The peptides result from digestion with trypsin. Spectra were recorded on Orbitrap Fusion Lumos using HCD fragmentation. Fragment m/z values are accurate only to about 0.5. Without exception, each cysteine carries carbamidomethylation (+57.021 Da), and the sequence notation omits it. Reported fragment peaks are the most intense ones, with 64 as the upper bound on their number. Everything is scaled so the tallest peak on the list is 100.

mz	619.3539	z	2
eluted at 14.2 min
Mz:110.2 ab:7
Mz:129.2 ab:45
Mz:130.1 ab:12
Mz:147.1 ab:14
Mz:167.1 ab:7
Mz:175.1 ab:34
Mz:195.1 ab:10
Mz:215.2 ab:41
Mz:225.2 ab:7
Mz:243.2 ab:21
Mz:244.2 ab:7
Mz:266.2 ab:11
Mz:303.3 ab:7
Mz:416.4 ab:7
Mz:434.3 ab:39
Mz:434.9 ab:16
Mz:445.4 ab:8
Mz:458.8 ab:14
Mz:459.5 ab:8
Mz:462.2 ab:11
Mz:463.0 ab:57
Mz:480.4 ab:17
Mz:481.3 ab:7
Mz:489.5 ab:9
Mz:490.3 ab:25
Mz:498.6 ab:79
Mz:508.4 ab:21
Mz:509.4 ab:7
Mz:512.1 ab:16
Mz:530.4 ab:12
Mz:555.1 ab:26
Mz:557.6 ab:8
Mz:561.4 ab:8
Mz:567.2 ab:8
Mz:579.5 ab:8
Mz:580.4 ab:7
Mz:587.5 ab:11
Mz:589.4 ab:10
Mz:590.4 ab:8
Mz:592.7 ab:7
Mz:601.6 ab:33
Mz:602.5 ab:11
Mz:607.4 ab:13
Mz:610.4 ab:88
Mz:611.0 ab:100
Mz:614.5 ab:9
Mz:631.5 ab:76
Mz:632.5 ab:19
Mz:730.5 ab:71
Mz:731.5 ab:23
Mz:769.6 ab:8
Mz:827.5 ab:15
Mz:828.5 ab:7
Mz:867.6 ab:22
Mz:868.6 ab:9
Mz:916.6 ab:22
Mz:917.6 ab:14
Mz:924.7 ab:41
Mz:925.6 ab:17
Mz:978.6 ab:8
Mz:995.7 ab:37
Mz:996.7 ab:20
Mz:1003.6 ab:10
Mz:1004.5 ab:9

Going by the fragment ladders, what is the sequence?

Precursor record: m/z 619.3539 | charge 2+ | neutral mass 1236.693 Da.

The y series is read from the C-terminus and starts from water plus a proton (19.018):
y1 175.1: +156.1 = R
y2 303.3: +128.2 = K/Q
y3 416.4: +113.1 = L/I
y4 530.4: +114.0 = N
y5 631.5: +101.1 = T
y6 730.5: +99.0 = V
y7 867.6: +137.1 = H
y8 924.7: +57.1 = G
y9 995.7: +71.0 = A
Subtract the last y ion from the whole peptide (MH+): 242.0 = a gap that could be E + L/I, or K/Q + N

b series read N-terminus first; origin at a proton (1.007):
b2 243.2: +242.2 = a gap that could be E + L/I, or K/Q + N
b ion 508.4: +265.2 = a gap that could be H + K/Q
b ion 607.4: +99.0 = V

Combined: {242.2}AGHVTNL(K/Q)R. These steps give only the mass of each gap. Each L may be isoleucine.

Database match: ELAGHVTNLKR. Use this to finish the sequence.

- EL: calculated 242.127, observed 242.2
Whole peptide: calculated 1236.694 Da, measured 1236.693.

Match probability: 0.99
Assignments:
| m/z | ion |
|---|---|
| 175.1 | y1 |
| 303.3 | y2 |
| 416.4 | y3 |
| 530.4 | y4 |
| 631.5 | y5 |
| 730.5 | y6 |
| 867.6 | y7 |
| 434.3 | y7^2 |
| 924.7 | y8 |
| 463.0 | y8^2 |
| 995.7 | y9 |
| 498.6 | y9^2 |
| 555.1 | y10^2 |
| 243.2 | b2 |
| 508.4 | b5 |
| 607.4 | b6 |
| 614.5 | y5-NH3 |
| 225.2 | b2-H2O |
| 490.3 | b5-H2O |
| 589.4 | b6-H2O |
| 215.2 | a2 |
| 480.4 | a5 |
| 579.5 | a6 |
| 610.4 | parent-H2O^2 |
| 110.2 | imm(H) |
| 509.4 | b5 M+1 |
| 632.5 | y5 M+1 |
| 731.5 | y6 M+1 |
| 868.6 | y7 M+1 |
| 925.6 | y8 M+1 |
| 996.7 | y9 M+1 |